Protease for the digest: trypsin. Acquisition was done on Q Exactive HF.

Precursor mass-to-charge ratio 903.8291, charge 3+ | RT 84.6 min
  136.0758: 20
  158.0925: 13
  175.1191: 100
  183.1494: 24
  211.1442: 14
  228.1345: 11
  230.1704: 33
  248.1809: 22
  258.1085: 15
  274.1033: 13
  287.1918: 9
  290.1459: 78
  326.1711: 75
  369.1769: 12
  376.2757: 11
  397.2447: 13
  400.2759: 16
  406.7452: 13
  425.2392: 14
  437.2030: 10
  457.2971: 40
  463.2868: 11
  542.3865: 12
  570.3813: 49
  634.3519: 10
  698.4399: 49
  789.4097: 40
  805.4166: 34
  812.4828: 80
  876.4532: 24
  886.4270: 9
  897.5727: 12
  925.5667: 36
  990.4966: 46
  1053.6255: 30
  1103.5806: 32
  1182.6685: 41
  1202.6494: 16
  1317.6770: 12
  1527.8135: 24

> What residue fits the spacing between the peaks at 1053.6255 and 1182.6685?
The observed gap, 129.0430, agrees with the residue mass of glutamate (E), 129.0426.

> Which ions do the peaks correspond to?
y1-NH3+	158.0925
y1+	175.1191
internal PL-CO	183.1494
internal PL	211.1442
internal NL	228.1345
cleaved tag	230.1704
internal QE	258.1085
b1+	287.1918
internal PLD	326.1711
b2+	400.2759
internal PLDV	425.2392
b3+	457.2971
a4+	542.3865
b4+	570.3813
y6+	634.3519
b5+	698.4399
y8+	805.4166
b6+	812.4828
y9+	876.4532
a7+	897.5727
b7+	925.5667
y10+	990.4966
b8+	1053.6255
y11+	1103.5806
b9+	1182.6685
y12+	1202.6494
y13+	1317.6770
y15+	1527.8135

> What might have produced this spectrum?
[+229.1629]-GIGLQNLQEPLDVLNAGNSGTTIR 0.99

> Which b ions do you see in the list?
b1, b2, b3, b4, b5, b6, b7, b8 and b9.

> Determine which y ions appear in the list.
y1, y6, y8, y9, y10, y11, y12, y13 and y15.

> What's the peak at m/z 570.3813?
The m/z 570.3813 peak is b4+, meaning the first 4 residues (GIGL), charge 1+.